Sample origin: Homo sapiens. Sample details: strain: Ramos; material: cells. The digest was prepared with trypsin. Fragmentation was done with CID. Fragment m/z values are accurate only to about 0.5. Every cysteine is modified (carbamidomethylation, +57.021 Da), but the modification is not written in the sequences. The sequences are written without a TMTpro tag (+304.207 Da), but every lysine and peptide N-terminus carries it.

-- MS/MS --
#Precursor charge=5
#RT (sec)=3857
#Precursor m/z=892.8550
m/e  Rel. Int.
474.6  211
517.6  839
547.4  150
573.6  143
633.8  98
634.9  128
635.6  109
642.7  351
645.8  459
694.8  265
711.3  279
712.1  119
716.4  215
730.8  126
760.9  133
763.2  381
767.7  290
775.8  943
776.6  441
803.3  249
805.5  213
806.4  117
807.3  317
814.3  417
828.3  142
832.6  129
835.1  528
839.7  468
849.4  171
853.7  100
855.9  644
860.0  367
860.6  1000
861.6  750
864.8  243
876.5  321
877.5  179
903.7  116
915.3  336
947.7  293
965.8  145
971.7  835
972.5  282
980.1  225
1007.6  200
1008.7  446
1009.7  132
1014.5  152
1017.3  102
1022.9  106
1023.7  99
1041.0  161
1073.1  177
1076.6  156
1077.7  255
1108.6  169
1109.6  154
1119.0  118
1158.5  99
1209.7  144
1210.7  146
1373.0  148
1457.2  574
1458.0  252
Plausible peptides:
1) RPPNSVVTQHEPAGQNEKPVGSFWTTMAEEDEQR | strong, 90%
Chemical formula: C180[13C]14H301N51[15N]4O63S | Calculated mass: 4459.2112 Da | Intensity explained: 20% | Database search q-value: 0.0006 | Protein's organism: Homo sapiens | Residues the ladder does not order: R1-Q9, P12-A13, G14-Q15, N16-E17, K18-W24, D31-R34
Peak identities: 547.4 (y4); 642.7 (b9²⁺); 716.4 (b17³⁺); 775.8 (b11²⁺); 805.5 (y6); 806.4 (y6 13C); 853.7 (y19³⁺); 876.5 (y7); 877.5 (y7 13C); 915.3 (y21³⁺); 1007.6 (y8); 1014.5 (y24³⁺); 1108.6 (y9); 1158.5 (y17²⁺); 1209.7 (y10)